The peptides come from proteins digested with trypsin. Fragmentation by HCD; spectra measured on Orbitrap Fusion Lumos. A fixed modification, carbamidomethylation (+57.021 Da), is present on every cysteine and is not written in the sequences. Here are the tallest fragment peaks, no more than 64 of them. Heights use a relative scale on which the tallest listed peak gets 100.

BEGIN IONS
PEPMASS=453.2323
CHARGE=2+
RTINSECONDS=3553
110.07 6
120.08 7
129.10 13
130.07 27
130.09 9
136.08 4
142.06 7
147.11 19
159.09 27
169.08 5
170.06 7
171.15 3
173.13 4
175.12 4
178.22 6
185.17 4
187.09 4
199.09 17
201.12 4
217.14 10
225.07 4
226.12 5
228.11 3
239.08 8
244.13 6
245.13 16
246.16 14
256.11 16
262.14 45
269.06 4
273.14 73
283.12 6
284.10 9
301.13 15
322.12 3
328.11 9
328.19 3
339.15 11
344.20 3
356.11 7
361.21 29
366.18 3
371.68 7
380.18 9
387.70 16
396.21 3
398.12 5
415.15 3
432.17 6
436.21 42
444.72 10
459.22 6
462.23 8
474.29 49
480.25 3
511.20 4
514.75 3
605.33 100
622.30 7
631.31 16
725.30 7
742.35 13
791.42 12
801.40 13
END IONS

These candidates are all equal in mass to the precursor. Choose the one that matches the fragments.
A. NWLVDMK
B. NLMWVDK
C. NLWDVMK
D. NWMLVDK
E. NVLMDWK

Answer: D

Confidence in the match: secure, 99%
Fragment matches:
605.33	y(5)
273.14	a(2)
474.29	y(4)
262.14	y(2)
361.21	y(3)
159.09	imm. W
147.11	y(1)
245.13	int. ML
387.70	y(6)-NH3²⁺
301.13	b(2)
129.10	y(1)-H2O
791.42	y(6)
444.72	prec-NH3²⁺
217.14	int. ML-CO
284.10	b(2)-NH3
130.09	y(1)-NH3
283.12	b(2)-H2O
432.17	b(3)
244.13	y(2)-H2O
328.19	int. LVD
396.21	y(6)²⁺